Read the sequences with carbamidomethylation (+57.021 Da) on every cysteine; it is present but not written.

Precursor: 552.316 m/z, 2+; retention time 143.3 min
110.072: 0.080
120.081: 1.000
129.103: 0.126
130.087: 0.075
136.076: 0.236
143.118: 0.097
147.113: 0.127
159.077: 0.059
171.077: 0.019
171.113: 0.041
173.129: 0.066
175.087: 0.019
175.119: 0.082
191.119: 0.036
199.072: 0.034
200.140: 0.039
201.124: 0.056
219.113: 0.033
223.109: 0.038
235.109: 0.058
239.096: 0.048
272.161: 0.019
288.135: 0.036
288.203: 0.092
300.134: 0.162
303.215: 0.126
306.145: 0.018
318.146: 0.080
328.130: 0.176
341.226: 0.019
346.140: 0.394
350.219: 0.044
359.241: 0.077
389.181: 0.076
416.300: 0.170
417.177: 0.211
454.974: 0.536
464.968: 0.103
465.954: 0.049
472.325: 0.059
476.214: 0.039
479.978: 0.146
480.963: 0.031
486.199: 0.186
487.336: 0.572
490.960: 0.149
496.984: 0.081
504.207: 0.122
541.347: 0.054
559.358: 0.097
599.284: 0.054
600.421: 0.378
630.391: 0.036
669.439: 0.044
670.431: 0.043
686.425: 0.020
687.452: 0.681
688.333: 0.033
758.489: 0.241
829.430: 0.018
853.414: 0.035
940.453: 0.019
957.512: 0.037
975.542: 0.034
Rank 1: (pyro)-QSFASLALRK [secure, 99%]
Modifications: cyclisation to pyroglutamate on the N-terminus | Calculated mass: 1102.6135 Da | Intensity explained: 68% | Bond coverage: 8 of 9 | Protein match: Ankyrin-3 (ANK3, Q12955) | Taxon: Homo sapiens
Peak identities:
110.072: 0.080 [?]
120.081: 1.000 [imm F]
129.103: 0.126 [y1-H2O]
130.087: 0.075 [y1-NH3]
136.076: 0.236 [?]
143.118: 0.097 [?]
147.113: 0.127 [y1]
159.077: 0.059 [internal-AS]
171.077: 0.019 [a2]
171.113: 0.041 [?]
173.129: 0.066 [internal-SL-CO]
175.087: 0.019 [?]
175.119: 0.082 [?]
191.119: 0.036 [internal-FA-CO]
199.072: 0.034 [b2]
200.140: 0.039 [?]
201.124: 0.056 [internal-SL]
219.113: 0.033 [internal-FA]
223.109: 0.038 [?]
235.109: 0.058 [internal-SF]
239.096: 0.048 [?]
272.161: 0.019 [internal-ASL]
288.135: 0.036 [internal-SFA-H2O]
288.203: 0.092 [?]
300.134: 0.162 [?]
303.215: 0.126 [y2]
306.145: 0.018 [internal-SFA]
318.146: 0.080 [a3]
328.130: 0.176 [b3-H2O]
341.226: 0.019 [?]
346.140: 0.394 [b3]
350.219: 0.044 [?]
359.241: 0.077 [?]
389.181: 0.076 [a4]
416.300: 0.170 [y3]
417.177: 0.211 [b4]
454.974: 0.536 [?]
464.968: 0.103 [?]
465.954: 0.049 [?]
472.325: 0.059 [?]
476.214: 0.039 [a5]
479.978: 0.146 [?]
480.963: 0.031 [?]
486.199: 0.186 [b5-H2O]
487.336: 0.572 [y4]
490.960: 0.149 [?]
496.984: 0.081 [?]
504.207: 0.122 [b5]
541.347: 0.054 [?]
559.358: 0.097 [?]
599.284: 0.054 [b6-H2O]
600.421: 0.378 [y5]
630.391: 0.036 [?]
669.439: 0.044 [y6-H2O]
670.431: 0.043 [y6-NH3]
686.425: 0.020 [?]
687.452: 0.681 [y6]
688.333: 0.033 [b7]
758.489: 0.241 [y7]
829.430: 0.018 [?]
853.414: 0.035 [?]
940.453: 0.019 [?]
957.512: 0.037 [b9]
975.542: 0.034 [?]

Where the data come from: Sampled organism(s): Homo sapiens. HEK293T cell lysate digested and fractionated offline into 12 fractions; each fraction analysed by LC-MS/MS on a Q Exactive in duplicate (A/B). Conditions of this sample: strain: HEK293T; material: cells; method: Q Exactive, data-dependent MS/MS. Proteolytic enzyme: trypsin. The technique used to fragment the peptides was HCD.